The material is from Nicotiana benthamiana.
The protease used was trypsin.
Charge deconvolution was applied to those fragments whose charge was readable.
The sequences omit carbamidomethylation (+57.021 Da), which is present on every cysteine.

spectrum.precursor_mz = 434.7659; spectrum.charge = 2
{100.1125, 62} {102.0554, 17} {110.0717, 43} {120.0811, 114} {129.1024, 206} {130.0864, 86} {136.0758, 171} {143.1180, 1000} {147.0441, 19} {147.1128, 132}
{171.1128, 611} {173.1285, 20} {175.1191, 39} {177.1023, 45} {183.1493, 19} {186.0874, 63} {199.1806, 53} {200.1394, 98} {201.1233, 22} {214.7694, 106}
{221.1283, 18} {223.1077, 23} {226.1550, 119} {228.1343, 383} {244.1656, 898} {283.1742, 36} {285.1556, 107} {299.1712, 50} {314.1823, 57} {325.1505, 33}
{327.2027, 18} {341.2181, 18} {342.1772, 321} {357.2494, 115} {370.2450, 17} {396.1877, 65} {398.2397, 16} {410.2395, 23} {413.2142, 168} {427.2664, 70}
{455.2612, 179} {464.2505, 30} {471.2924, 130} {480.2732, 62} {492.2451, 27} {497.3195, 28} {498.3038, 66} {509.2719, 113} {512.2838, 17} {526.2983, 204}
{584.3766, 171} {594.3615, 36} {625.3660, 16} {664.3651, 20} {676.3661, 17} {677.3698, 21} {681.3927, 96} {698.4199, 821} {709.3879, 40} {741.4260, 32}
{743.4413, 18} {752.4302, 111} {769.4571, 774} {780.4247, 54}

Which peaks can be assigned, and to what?
y1 at 147.1128, y2 at 244.1656, y3 at 357.2494, y4 at 471.2924, y5 at 584.3766, y6 at 698.4199, y7 at 769.4571, b2 at 171.1128, b3 at 285.1556, b4 at 398.2397, b5 at 512.2838, b6 at 625.3660, y1-H2O at 129.1024, y1-NH3 at 130.0864, y2-H2O at 226.1550, y6-NH3 at 681.3927, y7-NH3 at 752.4302, a2 at 143.1180, a4 at 370.2450, internal AN at 186.0874, internal NL-CO at 200.1394, internal NL at 228.1343, internal ANL at 299.1712, internal LNI at 341.2181, internal NLN at 342.1772, internal ANLN at 413.2142, internal NLNI at 455.2612

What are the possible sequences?
VANLNIPK, almost certain

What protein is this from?
Lysine--tRNA ligase (LOC104224877, A0A1U7WKX1, Nicotiana sylvestris), residues 396 to 403 (shared; other genes: 3).

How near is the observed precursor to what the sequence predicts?
Against the calculated m/z of 434.7662, the error is -0.6 ppm.